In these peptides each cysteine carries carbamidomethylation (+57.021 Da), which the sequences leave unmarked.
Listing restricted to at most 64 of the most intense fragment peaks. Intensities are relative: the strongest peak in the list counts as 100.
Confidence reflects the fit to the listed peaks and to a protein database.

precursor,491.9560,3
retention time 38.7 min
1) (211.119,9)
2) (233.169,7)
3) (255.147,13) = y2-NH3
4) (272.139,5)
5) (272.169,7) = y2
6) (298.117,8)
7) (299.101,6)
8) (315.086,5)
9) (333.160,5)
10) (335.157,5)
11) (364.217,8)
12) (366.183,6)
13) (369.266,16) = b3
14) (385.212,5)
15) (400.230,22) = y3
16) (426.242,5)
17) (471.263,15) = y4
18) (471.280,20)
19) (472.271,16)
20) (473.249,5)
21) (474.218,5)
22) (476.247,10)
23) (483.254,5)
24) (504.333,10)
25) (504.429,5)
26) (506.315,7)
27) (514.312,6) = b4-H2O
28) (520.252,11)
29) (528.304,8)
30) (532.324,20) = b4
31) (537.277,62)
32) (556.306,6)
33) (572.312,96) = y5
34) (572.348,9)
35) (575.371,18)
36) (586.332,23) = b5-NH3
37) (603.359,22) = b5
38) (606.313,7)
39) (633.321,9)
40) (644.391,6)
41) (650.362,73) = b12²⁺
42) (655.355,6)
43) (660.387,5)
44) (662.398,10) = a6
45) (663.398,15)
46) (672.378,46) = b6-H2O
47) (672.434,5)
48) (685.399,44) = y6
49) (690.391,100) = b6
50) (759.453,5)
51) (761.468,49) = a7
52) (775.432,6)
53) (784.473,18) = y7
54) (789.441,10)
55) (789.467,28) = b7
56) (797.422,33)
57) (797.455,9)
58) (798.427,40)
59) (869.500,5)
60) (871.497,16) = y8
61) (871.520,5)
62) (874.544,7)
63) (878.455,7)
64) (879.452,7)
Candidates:
1) RVLYASVLTAQPR: 99%
Mods: none; Share of listed intensity explained: 58%; Backbone bonds with an ion: 10 of 12; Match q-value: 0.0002; Residues whose order the peaks leave open: R1-L3

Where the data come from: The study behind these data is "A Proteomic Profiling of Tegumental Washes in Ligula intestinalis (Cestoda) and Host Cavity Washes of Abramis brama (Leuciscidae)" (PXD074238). Cleaved with trypsin. The peptides were measured on timsTOF Pro.